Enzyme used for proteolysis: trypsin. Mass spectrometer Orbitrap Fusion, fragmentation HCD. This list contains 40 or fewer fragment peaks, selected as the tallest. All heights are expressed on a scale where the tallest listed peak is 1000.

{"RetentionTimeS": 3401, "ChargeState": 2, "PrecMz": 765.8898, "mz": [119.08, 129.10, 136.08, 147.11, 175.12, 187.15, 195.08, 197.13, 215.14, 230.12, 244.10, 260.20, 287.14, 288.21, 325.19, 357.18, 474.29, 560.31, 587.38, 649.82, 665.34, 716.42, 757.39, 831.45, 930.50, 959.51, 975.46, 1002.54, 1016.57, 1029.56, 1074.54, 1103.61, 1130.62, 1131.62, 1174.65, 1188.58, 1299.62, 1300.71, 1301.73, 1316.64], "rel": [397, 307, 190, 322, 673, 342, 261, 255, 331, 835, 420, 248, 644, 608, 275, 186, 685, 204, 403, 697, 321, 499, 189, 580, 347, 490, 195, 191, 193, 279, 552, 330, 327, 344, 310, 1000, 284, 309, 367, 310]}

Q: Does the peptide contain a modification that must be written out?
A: The answer is no.

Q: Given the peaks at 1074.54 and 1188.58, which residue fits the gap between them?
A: A residue mass of 114.04, that of asparagine (N), matches the observed gap of 114.04.

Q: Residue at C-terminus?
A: Arginine [R].

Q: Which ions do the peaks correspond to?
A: y1+ +R (175.12), y2+ +L (288.21), y3+ +W (474.29), y4+ +L (587.38), y5+ +E (716.42), y6+ +D (831.45), y7+ +Q (959.51), y8+ +D (1074.54), y9+ +N (1188.58), y10+ +Q (1316.64), b2+ +LT (215.14), y10-NH3+ (1299.62), y10-H2O++ (649.82), b2-H2O+ (197.13), b3-H2O+ (325.19), a2+ (187.15), internal TQ (230.12), internal DQ (244.10)

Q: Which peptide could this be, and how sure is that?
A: LTQNDQDELWLR (99%)

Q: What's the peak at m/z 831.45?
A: The ion y6+ accounts for m/z 831.45: the last 6 residues (DELWLR), charge 1+.

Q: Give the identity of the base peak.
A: The signal at m/z 1188.58 is annotated y9+: the last 9 residues (NDQDELWLR), charge 1+.

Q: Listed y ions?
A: y1, y2, y3, y4, y5, y6, y7, y8, y9 and y10.

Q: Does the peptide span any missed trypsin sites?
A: No missed sites.